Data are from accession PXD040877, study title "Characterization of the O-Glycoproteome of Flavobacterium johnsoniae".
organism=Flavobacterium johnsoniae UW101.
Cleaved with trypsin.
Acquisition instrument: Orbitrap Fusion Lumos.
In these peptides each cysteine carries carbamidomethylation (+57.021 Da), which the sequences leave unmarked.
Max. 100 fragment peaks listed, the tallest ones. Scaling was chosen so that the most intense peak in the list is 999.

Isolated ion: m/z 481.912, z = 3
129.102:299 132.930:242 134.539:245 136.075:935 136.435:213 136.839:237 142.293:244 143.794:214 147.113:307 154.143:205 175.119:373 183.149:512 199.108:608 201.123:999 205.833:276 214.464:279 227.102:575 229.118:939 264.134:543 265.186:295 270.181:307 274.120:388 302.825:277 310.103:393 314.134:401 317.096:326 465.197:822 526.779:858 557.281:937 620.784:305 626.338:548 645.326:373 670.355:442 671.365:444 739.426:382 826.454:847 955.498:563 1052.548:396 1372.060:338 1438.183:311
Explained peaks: y1 +R 175.12, y5 626.34, y6 +L 739.43, y7 +S 826.45, y8 +E 955.50, y9 +P 1052.55, y9++ 526.78, b2 +VE 229.12, a2 201.12, int. PES 314.13, Imm-Y 136.08
Best candidate: VEYPESLNTVHR 0.99
PTMs: none
Elemental formula: C63H98N18O21
Monoisotopic mass: 1442.7154 Da
Bonds covered: 7 of 11
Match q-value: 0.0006
Protein match: VWFA domain-containing protein (Fjoh_2058, A5FI82)
Position in protein: 1152-1163
Protein's organism: Flavobacterium johnsoniae
Order not shown by the fragments: V1-E2, N8-H11